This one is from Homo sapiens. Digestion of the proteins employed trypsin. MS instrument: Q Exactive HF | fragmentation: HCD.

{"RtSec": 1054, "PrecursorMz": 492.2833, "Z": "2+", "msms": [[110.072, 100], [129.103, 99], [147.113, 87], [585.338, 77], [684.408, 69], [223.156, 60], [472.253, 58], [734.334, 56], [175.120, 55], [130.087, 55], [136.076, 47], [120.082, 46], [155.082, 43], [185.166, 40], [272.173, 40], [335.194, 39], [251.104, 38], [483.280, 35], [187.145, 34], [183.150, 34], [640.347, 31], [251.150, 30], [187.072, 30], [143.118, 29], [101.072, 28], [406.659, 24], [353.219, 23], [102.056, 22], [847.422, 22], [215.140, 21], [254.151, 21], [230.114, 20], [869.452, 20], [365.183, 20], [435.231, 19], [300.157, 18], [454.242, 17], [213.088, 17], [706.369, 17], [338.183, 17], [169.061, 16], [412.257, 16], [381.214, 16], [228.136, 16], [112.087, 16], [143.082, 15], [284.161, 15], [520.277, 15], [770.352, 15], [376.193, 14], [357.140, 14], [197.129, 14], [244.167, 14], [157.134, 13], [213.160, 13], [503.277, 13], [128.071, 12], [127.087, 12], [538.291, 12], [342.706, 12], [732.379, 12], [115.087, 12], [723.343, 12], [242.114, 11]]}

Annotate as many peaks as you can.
{"147.113": "y_1 +K", "335.194": "y_3 +ST", "472.253": "y_4 +H", "585.338": "y_5 +L", "684.408": "y_6 +V", "342.706": "y_6^2", "187.072": "b_2 +EG", "300.157": "b_3 +I", "129.103": "y_1-H2O", "130.087": "y_1-NH3", "454.242": "y_4-H2O", "169.061": "b_2-H2O", "381.214": "b_4-H2O", "102.056": "a_1", "483.280": "prec-H2O^2", "338.183": "int. LHS", "110.072": "immonium H"}

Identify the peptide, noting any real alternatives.
EGIVLHSTK, almost certain, 99%